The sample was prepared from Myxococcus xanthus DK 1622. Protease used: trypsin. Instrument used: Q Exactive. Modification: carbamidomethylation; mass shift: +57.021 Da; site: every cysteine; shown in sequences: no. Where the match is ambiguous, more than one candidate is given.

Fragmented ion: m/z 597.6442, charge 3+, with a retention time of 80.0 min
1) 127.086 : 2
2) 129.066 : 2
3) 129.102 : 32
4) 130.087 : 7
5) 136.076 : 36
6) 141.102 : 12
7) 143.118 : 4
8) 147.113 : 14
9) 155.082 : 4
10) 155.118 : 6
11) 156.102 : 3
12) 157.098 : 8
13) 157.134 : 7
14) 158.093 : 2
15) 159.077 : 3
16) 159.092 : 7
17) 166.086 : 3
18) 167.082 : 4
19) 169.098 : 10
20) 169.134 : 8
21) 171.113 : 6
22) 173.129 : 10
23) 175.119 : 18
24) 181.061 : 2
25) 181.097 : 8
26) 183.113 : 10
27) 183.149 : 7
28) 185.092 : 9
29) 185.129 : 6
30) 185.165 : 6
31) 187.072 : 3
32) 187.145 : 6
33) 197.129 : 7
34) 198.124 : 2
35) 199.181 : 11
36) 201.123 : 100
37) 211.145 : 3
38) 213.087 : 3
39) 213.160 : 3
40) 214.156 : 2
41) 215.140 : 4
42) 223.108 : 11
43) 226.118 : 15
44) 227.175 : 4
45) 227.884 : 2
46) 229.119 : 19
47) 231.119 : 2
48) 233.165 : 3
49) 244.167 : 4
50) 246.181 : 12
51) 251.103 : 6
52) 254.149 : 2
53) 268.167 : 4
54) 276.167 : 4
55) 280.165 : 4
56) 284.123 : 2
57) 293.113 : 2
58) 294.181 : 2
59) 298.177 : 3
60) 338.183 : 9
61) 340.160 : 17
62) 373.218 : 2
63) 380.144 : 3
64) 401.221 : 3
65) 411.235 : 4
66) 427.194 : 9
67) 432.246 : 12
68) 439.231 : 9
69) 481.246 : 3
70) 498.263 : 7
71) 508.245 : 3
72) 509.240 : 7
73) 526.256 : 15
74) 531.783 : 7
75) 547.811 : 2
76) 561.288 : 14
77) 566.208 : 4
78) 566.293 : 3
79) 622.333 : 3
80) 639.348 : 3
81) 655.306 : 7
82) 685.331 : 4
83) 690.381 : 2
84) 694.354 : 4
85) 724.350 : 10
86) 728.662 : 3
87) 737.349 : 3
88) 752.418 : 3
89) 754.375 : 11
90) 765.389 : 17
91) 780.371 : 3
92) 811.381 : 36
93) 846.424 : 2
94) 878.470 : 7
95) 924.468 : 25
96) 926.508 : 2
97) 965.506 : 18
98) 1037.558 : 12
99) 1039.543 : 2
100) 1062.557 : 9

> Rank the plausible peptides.
DISPQNVLISYEGEVK 98%

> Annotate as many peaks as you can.
201.12 a2
811.38 y7
136.08 immonium Y
129.10 y1-H2O
924.47 y8
229.12 b2
340.16 int. PQN
561.29 y5
147.11 y1
432.25 y4
1037.56 y9
246.18 y2
754.38 b7
724.35 y6
427.19 int. SPQN
439.23 int. PQNV
130.09 y1-NH3
655.31 b6
280.17 int. ISP-H2O
380.14 int. SYE
298.18 int. ISP
737.35 b7-NH3

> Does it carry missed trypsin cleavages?
The peptide contains none.

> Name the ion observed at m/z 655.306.
At m/z 655.306 the ion is b6, which denotes the first 6 residues (DISPQN), charge 1+.